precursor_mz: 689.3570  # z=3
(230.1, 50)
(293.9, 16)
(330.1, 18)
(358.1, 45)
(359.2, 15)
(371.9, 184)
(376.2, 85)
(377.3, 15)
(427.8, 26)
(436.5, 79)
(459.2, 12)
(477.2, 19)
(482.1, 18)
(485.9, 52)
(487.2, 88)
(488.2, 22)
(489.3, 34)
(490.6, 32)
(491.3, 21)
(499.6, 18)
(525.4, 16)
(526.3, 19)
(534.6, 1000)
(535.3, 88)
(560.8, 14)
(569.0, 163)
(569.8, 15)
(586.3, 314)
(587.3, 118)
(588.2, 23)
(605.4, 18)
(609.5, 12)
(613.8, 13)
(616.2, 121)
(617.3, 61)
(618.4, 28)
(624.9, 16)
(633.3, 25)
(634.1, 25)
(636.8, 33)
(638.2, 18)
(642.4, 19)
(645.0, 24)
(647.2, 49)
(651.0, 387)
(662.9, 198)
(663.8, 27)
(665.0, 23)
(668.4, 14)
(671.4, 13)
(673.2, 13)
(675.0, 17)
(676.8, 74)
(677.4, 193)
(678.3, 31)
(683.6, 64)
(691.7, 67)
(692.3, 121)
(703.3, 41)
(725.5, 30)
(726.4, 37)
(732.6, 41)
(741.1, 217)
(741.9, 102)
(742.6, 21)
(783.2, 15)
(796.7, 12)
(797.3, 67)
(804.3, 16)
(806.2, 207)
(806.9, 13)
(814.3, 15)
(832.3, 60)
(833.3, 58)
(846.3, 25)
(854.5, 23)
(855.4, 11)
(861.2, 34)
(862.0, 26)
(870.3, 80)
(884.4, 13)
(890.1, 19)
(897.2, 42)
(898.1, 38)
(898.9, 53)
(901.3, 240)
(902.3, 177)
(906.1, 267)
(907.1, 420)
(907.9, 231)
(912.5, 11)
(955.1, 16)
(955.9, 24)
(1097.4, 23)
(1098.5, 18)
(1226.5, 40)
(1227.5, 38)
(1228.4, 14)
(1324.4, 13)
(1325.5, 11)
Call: [TMT6plex]-QEESES[Phospho]PVERPLK[TMT6plex] (0.98)
Mods: a TMT 6/10/11-plex tag on the N-terminus, phosphorylation on S6 and a TMT 6/10/11-plex tag on K13
Chemical formula: C80[13C]8H147N20[15N]2O32P
Calculated monoisotopic mass: 2065.0498 Da
Mass error: -0.3 ppm
Share of listed intensity explained: 54%
Bonds covered: 11 of 12
Source protein: SRSF protein kinase 1 (SRPK1, Q96SB4)
Residues: 306-318
Neutral mass: 2065.049 Da
Order not fixed by the main ion series: V8-E9
Fragment assignments: 376.2 (y1); 489.3 (y2); 586.3 (y3); 742.6 (y4); 371.9 (y4^2); 485.9 (y6^2); 534.6 (y7^2); 358.1 (b1); 487.2 (b2); 616.2 (b3); 703.3 (b4); 832.3 (b5); 662.9 (b9^2); 741.1 (b10^2); 725.5 (y4-NH3); 854.5 (y5-NH3); 569.0 (y8-H3PO4^2); 633.3 (y9-H3PO4^2); 676.8 (y10-H3PO4^2); 806.2 (y12-H3PO4^2); 901.3 (b6-H3PO4); 1097.4 (b8-H3PO4); 1226.5 (b9-H3PO4); 692.3 (b10-H3PO4^2); 359.2 (b1 isotope); 377.3 (y1 isotope); 488.2 (b2 isotope); 587.3 (y3 isotope); 617.3 (b3 isotope); 855.4 (y5-NH3 isotope); 902.3 (b6-H3PO4 isotope); 1098.5 (b8-H3PO4 isotope); 1227.5 (b9-H3PO4 isotope)

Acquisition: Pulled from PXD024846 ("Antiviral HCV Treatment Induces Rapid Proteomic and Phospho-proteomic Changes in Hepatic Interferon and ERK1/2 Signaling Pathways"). This one is from Homo sapiens. The study asks how the liver proteome and phosphoproteome change when chronic hepatitis C is treated with direct-acting antivirals. Paired liver biopsies from 8 patients, taken before and immediately after treatment, were TMT-labelled and analysed for global proteins and phosphopeptides. The sample: material: liver biopsy; clinical group: chronic hepatitis C virus infection; treatment: before and after direct-acting antiviral therapy mixed in TMT plex. Acquisition was done on Orbitrap Fusion. Low-resolution MS/MS; allow 0.5 m/z on fragment masses.